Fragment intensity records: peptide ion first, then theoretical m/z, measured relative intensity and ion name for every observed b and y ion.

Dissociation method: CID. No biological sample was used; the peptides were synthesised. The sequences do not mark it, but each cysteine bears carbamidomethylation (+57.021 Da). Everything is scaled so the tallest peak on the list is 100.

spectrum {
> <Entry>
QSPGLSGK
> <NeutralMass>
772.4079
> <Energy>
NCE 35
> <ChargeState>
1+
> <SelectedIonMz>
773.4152
m/z = 291.17, I = 10, label = y3
m/z = 370.17, I = 2, label = b4
m/z = 404.25, I = 2, label = y4
m/z = 461.27, I = 2, label = y5
m/z = 483.26, I = 2, label = b5
m/z = 558.32, I = 100, label = y6
m/z = 570.29, I = 4, label = b6
m/z = 627.31, I = 15, label = b7
m/z = 645.36, I = 8, label = y7
}

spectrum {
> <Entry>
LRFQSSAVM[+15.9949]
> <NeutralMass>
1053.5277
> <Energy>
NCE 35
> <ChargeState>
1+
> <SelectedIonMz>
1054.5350
m/z = 417.26, I = 3, label = b3
m/z = 423.19, I = 2, label = y4
m/z = 510.22, I = 2, label = y5
m/z = 545.32, I = 5, label = b4
m/z = 632.35, I = 4, label = b5
m/z = 638.28, I = 2, label = y6
m/z = 719.38, I = 5, label = b6
m/z = 785.35, I = 3, label = y7
m/z = 790.42, I = 8, label = b7
m/z = 889.49, I = 100, label = b8
}

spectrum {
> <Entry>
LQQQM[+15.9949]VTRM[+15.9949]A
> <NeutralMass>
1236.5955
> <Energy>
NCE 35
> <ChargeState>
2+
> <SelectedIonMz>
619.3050
m/z = 237.09, I = 8, label = y2
m/z = 242.15, I = 11, label = b2
m/z = 370.21, I = 4, label = b3
m/z = 370.68, I = 2, label = y6 2+
m/z = 393.19, I = 23, label = y3
m/z = 434.70, I = 1, label = y7 2+
m/z = 494.24, I = 26, label = y4
m/z = 498.73, I = 33, label = y8 2+
m/z = 501.26, I = 15, label = b8 2+
m/z = 562.76, I = 8, label = y9 2+
m/z = 574.78, I = 100, label = b9 2+
m/z = 593.31, I = 17, label = y5
m/z = 645.30, I = 5, label = b5
m/z = 740.34, I = 11, label = y6
m/z = 744.37, I = 13, label = b6
m/z = 845.42, I = 16, label = b7
m/z = 868.40, I = 16, label = y7
m/z = 996.46, I = 33, label = y8
m/z = 1001.52, I = 19, label = b8
}

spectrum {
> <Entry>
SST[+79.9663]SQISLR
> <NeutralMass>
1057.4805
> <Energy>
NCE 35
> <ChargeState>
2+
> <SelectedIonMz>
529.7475
m/z = 175.12, I = 18, label = y1
m/z = 288.20, I = 15, label = y2
m/z = 308.69, I = 2, label = y5 2+
m/z = 356.09, I = 12, label = b3
m/z = 375.24, I = 100, label = y3
m/z = 443.12, I = 7, label = b4
m/z = 486.23, I = 6, label = y8 2+
m/z = 488.32, I = 56, label = y4
m/z = 571.18, I = 17, label = b5
m/z = 616.38, I = 30, label = y5
m/z = 684.26, I = 24, label = b6
m/z = 703.41, I = 26, label = y6
m/z = 771.29, I = 3, label = b7
m/z = 884.38, I = 18, label = b8
}

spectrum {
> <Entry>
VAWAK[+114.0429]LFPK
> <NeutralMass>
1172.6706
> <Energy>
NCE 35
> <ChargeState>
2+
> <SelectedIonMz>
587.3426
m/z = 244.17, I = 17, label = y2
m/z = 357.19, I = 6, label = b3
m/z = 391.23, I = 24, label = y3
m/z = 392.23, I = 3, label = b6 2+
m/z = 428.23, I = 6, label = b4
m/z = 502.29, I = 100, label = y7 2+
m/z = 504.32, I = 10, label = y4
m/z = 514.29, I = 2, label = b8 2+
m/z = 537.81, I = 12, label = y8 2+
m/z = 670.37, I = 7, label = b5
m/z = 746.46, I = 15, label = y5
m/z = 783.45, I = 19, label = b6
m/z = 817.49, I = 17, label = y6
m/z = 930.52, I = 30, label = b7
m/z = 1003.57, I = 12, label = y7
m/z = 1027.57, I = 3, label = b8
m/z = 1074.61, I = 1, label = y8
}

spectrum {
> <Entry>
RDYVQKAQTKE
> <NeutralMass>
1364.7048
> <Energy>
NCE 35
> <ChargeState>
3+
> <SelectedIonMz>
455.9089
m/z = 136.57, I = 1, label = b2 2+
m/z = 148.06, I = 14, label = y1
m/z = 253.13, I = 5, label = y4 2+
m/z = 267.64, I = 2, label = b4 2+
m/z = 272.14, I = 11, label = b2
m/z = 276.16, I = 6, label = y2
m/z = 288.65, I = 5, label = y5 2+
m/z = 331.67, I = 7, label = b5 2+
m/z = 352.70, I = 15, label = y6 2+
m/z = 377.20, I = 13, label = y3
m/z = 395.71, I = 17, label = b6 2+
m/z = 416.73, I = 19, label = y7 2+
m/z = 431.23, I = 26, label = b7 2+
m/z = 435.20, I = 42, label = b3
m/z = 495.26, I = 9, label = b8 2+
m/z = 505.26, I = 13, label = y4
m/z = 534.27, I = 71, label = b4
m/z = 545.79, I = 18, label = b9 2+
m/z = 547.80, I = 28, label = y9 2+
m/z = 576.30, I = 55, label = y5
m/z = 605.31, I = 26, label = y10 2+
m/z = 609.83, I = 100, label = b10 2+
m/z = 662.33, I = 63, label = b5
m/z = 704.39, I = 24, label = y6
m/z = 790.42, I = 16, label = b6
m/z = 832.45, I = 3, label = y7
m/z = 861.46, I = 2, label = b7
m/z = 989.52, I = 3, label = b8
}

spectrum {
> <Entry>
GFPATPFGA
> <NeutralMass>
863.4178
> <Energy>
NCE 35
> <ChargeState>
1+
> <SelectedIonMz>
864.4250
m/z = 294.14, I = 2, label = y3
m/z = 302.15, I = 3, label = b3
m/z = 373.19, I = 4, label = b4
m/z = 391.20, I = 52, label = y4
m/z = 474.23, I = 23, label = b5
m/z = 492.25, I = 9, label = y5
m/z = 571.29, I = 26, label = b6
m/z = 660.34, I = 100, label = y7
m/z = 718.36, I = 7, label = b7
m/z = 775.38, I = 7, label = b8
m/z = 807.40, I = 2, label = y8
}